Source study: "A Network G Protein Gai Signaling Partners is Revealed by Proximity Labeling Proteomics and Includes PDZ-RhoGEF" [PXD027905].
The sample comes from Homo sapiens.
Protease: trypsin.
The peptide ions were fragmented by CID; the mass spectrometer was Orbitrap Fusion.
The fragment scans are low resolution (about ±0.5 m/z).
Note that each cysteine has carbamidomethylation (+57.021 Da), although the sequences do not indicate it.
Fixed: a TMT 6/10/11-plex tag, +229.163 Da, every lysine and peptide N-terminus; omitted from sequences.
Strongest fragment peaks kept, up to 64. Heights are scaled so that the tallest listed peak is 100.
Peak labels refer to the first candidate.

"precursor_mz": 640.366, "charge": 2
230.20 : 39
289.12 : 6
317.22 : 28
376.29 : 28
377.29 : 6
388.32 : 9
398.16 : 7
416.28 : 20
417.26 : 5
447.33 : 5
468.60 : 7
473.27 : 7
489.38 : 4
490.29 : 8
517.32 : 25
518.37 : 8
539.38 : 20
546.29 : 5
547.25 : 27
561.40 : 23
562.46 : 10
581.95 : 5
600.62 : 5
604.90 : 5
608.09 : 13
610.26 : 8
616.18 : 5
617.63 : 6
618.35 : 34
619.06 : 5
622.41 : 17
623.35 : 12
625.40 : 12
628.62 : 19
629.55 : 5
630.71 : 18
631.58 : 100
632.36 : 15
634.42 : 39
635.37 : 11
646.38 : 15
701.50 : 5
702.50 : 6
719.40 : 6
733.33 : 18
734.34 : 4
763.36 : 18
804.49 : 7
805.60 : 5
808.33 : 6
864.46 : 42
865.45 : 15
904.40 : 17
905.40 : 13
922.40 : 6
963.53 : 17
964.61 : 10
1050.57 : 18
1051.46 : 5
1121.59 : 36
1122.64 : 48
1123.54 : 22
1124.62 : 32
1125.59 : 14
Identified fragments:
376.29  y1 +K
490.29  y2 +N
547.25  y3 +G
634.42  y4 +S
763.36  y5 +E
864.46  y6 +T
963.53  y7 +V
317.22  b1 +S
416.28  b2 +V
517.32  b3 +T
646.38  b4 +E
733.33  b5 +S
904.40  b7 +GN
398.16  b2-H2O
289.12  a1
388.32  a2
489.38  a3
631.58  p-H2O 2+
377.29  y1 isotope
417.26  b2 isotope
518.37  b3 isotope
635.37  y4 isotope
734.34  b5 isotope
865.45  y6 isotope
964.61  y7 isotope
Putative peptide: SVTESGNK
Est. probability: 99%
Runners-up: nothing close
PTMs: only the fixed ones
Molecular formula: C48[13C]8H96N12[15N]2O19
Explained intensity: 48%
Bond coverage: 7 of 7
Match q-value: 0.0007
Protein match: Telomere-associated protein RIF1 (RIF1, Q5UIP0)
Neutral mass: 1278.717 Da